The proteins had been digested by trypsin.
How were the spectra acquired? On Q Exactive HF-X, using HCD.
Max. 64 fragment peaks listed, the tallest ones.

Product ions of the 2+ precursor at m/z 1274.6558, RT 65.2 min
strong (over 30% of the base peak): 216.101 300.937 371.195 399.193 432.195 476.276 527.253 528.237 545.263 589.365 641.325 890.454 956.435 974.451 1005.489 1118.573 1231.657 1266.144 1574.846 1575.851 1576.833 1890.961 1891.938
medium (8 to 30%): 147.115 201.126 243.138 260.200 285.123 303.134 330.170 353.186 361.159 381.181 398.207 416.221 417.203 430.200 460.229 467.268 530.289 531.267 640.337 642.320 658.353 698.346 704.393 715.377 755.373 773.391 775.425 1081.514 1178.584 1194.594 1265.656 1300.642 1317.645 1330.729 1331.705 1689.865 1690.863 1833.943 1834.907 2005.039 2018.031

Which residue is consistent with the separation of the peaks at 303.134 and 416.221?
Between the peaks lies a gap of 113.087, matching leucine or isoleucine (L/I), for which the residue mass is 113.084.

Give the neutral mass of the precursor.
2547.297 Da, calculated as (m/z − 1.00728) × 2.

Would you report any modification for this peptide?
No reportable modification.

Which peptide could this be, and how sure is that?
QSSLELGGSDPFVILDDADLSEIK
Reliability: 0.99

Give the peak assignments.
147.115 y1 | 260.200 y2 | 476.276 y4 | 589.365 y5 | 704.393 y6 | 775.425 y7 | 890.454 y8 | 1005.489 y9 | 1118.573 y10 | 1231.657 y11 | 1330.729 y12 | 1574.846 y14 | 1689.865 y15 | 1833.943 y17 | 1890.961 y18 | 216.101 b2 | 303.134 b3 | 416.221 b4 | 545.263 b5 | 658.353 b6 | 715.377 b7 | 974.451 b10 | 1317.645 b13 | 285.123 b3-H2O | 398.207 b4-H2O | 399.193 b4-NH3 | 527.253 b5-H2O | 528.237 b5-NH3 | 640.337 b6-H2O | 641.325 b6-NH3 | 698.346 b7-NH3 | 755.373 b8-NH3 | 956.435 b10-H2O | 1300.642 b13-NH3 | 1265.656 p-H2O++ | 1266.144 p-NH3++ | 201.126 internal SL | 243.138 internal LE | 330.170 internal SLE | 417.203 internal SSLE | 1575.851 y14 iso1 | 1690.863 y15 iso1

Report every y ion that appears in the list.
y1, y2, y4, y5, y6, y7, y8, y9, y10, y11, y12, y14, y15, y17 and y18.

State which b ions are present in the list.
b2, b3, b4, b5, b6, b7, b10 and b13.

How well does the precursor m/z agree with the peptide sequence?
Using the theoretical m/z of 1274.6369, one obtains an error of +14.8 ppm.